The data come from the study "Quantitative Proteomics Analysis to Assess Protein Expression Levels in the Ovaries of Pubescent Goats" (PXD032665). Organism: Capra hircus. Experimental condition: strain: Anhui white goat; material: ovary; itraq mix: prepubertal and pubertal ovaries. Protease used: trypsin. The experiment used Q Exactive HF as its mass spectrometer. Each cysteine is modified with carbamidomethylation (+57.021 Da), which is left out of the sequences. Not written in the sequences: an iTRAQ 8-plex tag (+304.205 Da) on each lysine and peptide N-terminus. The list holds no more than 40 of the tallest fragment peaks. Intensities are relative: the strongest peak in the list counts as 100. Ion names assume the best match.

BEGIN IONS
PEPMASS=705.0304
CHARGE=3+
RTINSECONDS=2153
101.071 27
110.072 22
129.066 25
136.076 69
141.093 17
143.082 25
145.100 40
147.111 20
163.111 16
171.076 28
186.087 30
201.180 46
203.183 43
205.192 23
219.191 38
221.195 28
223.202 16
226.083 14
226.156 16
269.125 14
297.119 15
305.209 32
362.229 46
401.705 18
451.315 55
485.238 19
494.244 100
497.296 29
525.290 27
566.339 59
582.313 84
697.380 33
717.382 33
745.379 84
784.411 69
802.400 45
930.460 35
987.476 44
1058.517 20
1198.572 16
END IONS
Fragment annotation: 451.32 y1 +K, 566.34 y2 +D, 697.38 y3 +M, 784.41 y4 +S, 362.23 b1 +G, 525.29 b2 +Y, 582.31 b3 +G, 745.38 b4 +Y, 802.40 b5 +G, 930.46 b6 +Q, 987.48 b7 +G, 1058.52 b8 +A, 1198.57 b10-H2O, 497.30 a2, 717.38 a4, 129.07 int(GA), 186.09 int(GQ), 101.07 immonium Q, 136.08 immonium Y, 305.21 whole tag
Interpretation: GYGYGQGAGTLSMDK (confidence 0.99)
Backbone bonds with an ion: 12 of 14
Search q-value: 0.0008
Protein: Cysteine and glycine-rich protein 1 (CSRP1, A0A8C2R4C2)
Protein positions: 117-131
Order taken from the database: G9-L11